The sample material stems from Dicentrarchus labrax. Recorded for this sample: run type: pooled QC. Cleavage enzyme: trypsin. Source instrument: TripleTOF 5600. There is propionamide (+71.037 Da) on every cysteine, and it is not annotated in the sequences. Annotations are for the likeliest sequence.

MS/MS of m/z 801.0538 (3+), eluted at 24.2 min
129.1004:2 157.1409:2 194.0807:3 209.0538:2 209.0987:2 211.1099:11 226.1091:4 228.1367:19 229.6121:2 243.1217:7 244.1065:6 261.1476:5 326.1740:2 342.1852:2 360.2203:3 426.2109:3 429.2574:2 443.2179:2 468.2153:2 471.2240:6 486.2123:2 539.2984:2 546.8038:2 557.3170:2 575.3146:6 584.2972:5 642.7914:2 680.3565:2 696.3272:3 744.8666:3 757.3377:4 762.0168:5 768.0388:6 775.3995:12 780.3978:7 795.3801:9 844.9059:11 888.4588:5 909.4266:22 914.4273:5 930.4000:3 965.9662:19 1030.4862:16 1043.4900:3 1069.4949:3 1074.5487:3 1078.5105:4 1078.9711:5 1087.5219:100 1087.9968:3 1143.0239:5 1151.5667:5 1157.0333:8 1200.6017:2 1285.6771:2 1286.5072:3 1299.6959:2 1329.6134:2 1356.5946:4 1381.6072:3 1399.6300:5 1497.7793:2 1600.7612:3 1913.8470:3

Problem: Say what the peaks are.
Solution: 129.10 y1-18; 211.11 b2-17; 228.14 b2; 360.22 y3; 471.22 b4; 575.31 y5; 584.30 b5; 680.36 y12(2+); 696.33 b6-17; 744.87 y13(2+); 757.34 b13(2+); 775.40 y7; 780.40 y14(2+); 795.38 precursor-17(3+); 844.91 y15(2+); 909.43 y16(2+); 965.97 y17(2+); 1030.49 y18(2+); 1074.55 y10; 1078.51 y19-18(2+); 1087.52 y19(2+); 1143.02 y20-17(2+); 1381.61 b12-17; 1913.85 b17

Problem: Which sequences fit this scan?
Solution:
#1 VQNELEEAEERADIAESQVNK (confidence 0.99)